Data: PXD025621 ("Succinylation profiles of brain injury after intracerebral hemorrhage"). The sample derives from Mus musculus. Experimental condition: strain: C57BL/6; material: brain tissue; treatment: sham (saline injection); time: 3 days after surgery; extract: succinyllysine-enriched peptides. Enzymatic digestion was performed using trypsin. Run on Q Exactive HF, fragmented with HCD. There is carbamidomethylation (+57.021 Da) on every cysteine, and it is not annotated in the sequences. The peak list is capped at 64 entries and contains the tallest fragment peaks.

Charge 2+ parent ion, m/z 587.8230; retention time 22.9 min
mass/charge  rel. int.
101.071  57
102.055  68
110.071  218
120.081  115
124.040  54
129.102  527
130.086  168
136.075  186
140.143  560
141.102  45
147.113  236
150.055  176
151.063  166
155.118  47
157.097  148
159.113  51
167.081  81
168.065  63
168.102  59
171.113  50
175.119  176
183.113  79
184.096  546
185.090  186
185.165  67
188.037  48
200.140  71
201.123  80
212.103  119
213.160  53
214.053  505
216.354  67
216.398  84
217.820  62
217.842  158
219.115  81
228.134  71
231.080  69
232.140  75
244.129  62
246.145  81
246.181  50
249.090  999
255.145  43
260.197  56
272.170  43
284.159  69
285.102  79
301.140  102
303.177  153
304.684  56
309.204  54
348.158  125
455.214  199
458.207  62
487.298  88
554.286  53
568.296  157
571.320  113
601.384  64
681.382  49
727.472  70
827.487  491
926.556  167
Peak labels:
ion	m/z
y1 +K	147.113
y2 +L	260.197
y6	827.487
y7 +V	926.556
b2 +TM[+15.9949]	249.090
b3 +V	348.158
y1-H2O	129.102
y1-NH3	130.086
b2-CH4SO	185.090
b2-H2O	231.080
b3-CH4SO	284.159
int PEK[+100.0160]	455.214
int PEK[+100.0160]L	568.296
int PEK[+100.0160]LL	681.382
immonium E	102.055
Best hit: TM[+15.9949]VPEK[+100.0160]LLK (near certain, 99%)
Mods: oxidation on M2 and succinylation on K6 | Chemical formula: C52H91N11O17S | Explained intensity: 39% | Backbone bonds with an ion: 4 of 8 | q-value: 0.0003 | Protein: Clathrin coat assembly protein AP180 (Snap91, Q61548) | Taxon: Mus musculus | Measured neutral mass: 1173.631 Da